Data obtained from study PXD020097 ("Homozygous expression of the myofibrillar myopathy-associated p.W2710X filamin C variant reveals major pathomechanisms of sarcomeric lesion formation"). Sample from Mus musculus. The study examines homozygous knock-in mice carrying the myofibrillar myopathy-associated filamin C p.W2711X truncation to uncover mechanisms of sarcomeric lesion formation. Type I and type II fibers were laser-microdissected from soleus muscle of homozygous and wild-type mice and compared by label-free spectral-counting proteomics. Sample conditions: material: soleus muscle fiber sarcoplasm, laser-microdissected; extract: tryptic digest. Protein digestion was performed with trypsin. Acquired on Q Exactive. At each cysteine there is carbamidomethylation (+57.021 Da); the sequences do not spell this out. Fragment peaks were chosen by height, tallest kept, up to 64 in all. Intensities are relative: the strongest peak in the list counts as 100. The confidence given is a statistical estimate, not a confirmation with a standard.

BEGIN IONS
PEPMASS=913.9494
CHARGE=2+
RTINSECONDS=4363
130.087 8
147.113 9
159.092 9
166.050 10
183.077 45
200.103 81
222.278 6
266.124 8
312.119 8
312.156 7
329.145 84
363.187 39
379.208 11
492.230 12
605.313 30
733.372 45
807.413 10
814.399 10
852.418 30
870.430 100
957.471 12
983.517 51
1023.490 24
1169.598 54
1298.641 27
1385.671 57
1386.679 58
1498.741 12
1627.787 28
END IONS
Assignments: 130.087 [y1-17] | 147.113 [y1] | 159.092 [imm. W] | 183.077 [b2-17] | 200.103 [b2] | 266.124 [int. HQ] | 312.119 [b3-17] | 329.145 [b3] | 363.187 [y3] | 379.208 [int. IHQ] | 492.230 [y4] | 605.313 [y5] | 733.372 [y6] | 814.399 [y13(2+)] | 852.418 [y7-18] | 870.430 [y7] | 957.471 [b8] | 983.517 [y8] | 1169.598 [y9] | 1298.641 [y10] | 1385.671 [y11] | 1386.679 [y11 M+1] | 1498.741 [y12] | 1627.787 [y13]
Proposed peptides:
* AQELSEWIHQLESEK (0.99)
Molecular formula: C80H123N21O28 | Precursor error: -0.2 ppm | Share of listed intensity explained: 93% | Cleavages seen: 12 of 14 | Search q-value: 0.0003 | Source protein: Troponin T, slow skeletal muscle (Tnnt1, O88346)